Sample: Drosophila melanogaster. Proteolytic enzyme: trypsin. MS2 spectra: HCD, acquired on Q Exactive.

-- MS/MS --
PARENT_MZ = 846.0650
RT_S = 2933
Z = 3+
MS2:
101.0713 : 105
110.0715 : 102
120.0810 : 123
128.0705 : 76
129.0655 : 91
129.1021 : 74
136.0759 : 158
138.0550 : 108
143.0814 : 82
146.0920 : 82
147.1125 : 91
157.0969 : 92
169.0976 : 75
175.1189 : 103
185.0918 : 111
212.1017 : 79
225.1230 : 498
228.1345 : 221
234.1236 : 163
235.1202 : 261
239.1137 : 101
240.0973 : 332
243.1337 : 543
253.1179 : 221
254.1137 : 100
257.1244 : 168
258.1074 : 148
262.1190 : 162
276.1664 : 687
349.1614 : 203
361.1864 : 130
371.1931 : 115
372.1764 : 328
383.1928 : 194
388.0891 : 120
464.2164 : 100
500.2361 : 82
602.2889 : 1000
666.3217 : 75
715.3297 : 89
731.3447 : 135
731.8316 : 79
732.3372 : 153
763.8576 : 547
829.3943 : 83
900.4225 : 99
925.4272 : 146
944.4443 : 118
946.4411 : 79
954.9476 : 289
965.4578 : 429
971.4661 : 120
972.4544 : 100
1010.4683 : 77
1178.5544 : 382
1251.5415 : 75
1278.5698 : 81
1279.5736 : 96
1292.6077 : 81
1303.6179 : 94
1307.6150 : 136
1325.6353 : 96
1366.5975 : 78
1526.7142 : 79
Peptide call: [+42.0106]-SLEQQPAVDPHNPHGLGDPNDTR (99%)
Modified residues: acetylation on the N-terminus
Theoretical neutral mass: 2535.1738 Da
Backbone bonds with an ion: 13 of 22
Protein: COX assembly mitochondrial protein (Dmel\CG17996, Q9VJJ1)
Position in protein: 2-24
Taxon: Drosophila melanogaster
Observed mass: 2535.173 Da
Peak assignments:
y5+: 602.2889
y2+: 276.1664
y14++: 763.8576
b2+: 243.1337
b2-H2O+: 225.1230
y11+: 1178.5544
int(EQ-H2O): 240.0973
b3+: 372.1764
y18++: 954.9476
int(PH): 235.1202
int(GLG): 228.1345
y4++: 253.1179
int(PHN): 349.1614
int(PAVD): 383.1928
int(QQ): 257.1244
int(EQ): 258.1074
y9+: 944.4443
int(LEQ): 371.1931
immonium Q: 101.0713
y1+: 175.1189
immonium H: 110.0715
y9-NH3++: 464.2164
y13++: 715.3297
b4+: 500.2361
y12+: 1292.6077
y18-NH3++: 946.4411
y14+: 1526.7142
int(NP): 212.1017
b9+: 1010.4683
int(PA): 169.0976